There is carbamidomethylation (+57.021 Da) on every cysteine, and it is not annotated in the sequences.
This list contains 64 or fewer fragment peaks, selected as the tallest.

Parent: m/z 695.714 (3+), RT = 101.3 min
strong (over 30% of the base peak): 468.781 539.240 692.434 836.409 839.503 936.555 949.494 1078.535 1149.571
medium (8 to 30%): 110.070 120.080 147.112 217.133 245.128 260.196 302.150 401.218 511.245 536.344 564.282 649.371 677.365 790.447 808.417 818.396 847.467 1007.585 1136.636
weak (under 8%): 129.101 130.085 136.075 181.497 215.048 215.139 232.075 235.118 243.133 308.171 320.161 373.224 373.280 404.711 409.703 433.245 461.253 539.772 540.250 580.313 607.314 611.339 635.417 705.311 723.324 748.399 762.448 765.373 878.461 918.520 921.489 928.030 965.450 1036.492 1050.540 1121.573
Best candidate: ACGIHPSLLEAPFGVYLLK 99%
Elemental formula: C98H153N23O25S
Calculated mass: 2084.1129 Da
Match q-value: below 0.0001
Protein match: Rhoptry neck protein RON8 (RON8, S8F1T4)
Precursor neutral mass: 2084.120 Da
Residues whose order the peaks leave open: A1-C2, G3-H5, P6-S7
Peak identities:
- H immonium, 110.070
- F immonium, 120.080
- y1-H2O, 129.101
- y1-NH3, 130.085
- Y immonium, 136.075
- y1, 147.112
- internal-LE-CO, 215.139
- internal-PF-CO, 217.133
- b2, 232.075
- internal-HP, 235.118
- internal-LE, 243.133
- internal-PF, 245.128
- y2, 260.196
- internal-PFG, 302.150
- internal-GIH, 308.171
- internal-GVY, 320.161
- y3, 373.280
- internal-PFGV, 401.218
- b8-H2O++, 409.703
- internal-GVYL, 433.245
- y8++, 468.781
- a5, 511.245
- y4, 536.344
- b5, 539.240
- b10++, 539.772
- internal-PFGVY, 564.282
- internal-PSLLEA, 611.339
- y5, 635.417
- internal-PFGVYL, 677.365
- y6, 692.434
- b7-H2O, 705.311
- b7, 723.324
- a8, 808.417
- b8-H2O, 818.396
- b8, 836.409
- y7, 839.503
- y17-H2O++, 918.520
- y8, 936.555
- b9, 949.494
- y9, 1007.585
- a10, 1050.540
- b10, 1078.535
- a11, 1121.573
- y10, 1136.636
- b11, 1149.571

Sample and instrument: The biological material was derived from Toxoplasma gondii ME49. Sample conditions: strain: ME49; extract: in-gel tryptic digest. Digestion of the proteins employed trypsin. Acquired on Orbitrap Eclipse.